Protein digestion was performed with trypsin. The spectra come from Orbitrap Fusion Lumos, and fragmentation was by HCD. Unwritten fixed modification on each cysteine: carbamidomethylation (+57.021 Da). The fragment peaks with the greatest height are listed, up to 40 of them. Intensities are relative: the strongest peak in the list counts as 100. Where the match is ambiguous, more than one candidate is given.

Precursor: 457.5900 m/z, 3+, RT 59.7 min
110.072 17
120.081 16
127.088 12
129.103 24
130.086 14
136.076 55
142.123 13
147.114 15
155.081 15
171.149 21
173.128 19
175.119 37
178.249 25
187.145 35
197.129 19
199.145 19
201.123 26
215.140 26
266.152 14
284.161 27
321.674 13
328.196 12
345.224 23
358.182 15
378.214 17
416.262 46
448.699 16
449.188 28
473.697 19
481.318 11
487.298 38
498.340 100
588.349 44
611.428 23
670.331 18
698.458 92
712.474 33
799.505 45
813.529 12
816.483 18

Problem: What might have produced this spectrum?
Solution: YGLHQALTAAGLR
Match confidence: firm

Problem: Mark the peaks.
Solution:
110.07 → immonium H
136.08 → immonium Y
175.12 → y1
328.20 → y3-NH3
345.22 → y3
416.26 → y4
487.30 → y5
588.35 → y6
670.33 → b6

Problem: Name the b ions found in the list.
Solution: b6.

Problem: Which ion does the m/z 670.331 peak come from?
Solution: That peak, m/z 670.331, is b6: the first 6 residues (YGLHQA), charge 1+.

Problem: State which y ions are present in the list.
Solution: y1, y3, y4, y5 and y6.

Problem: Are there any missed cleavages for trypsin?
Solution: It has none.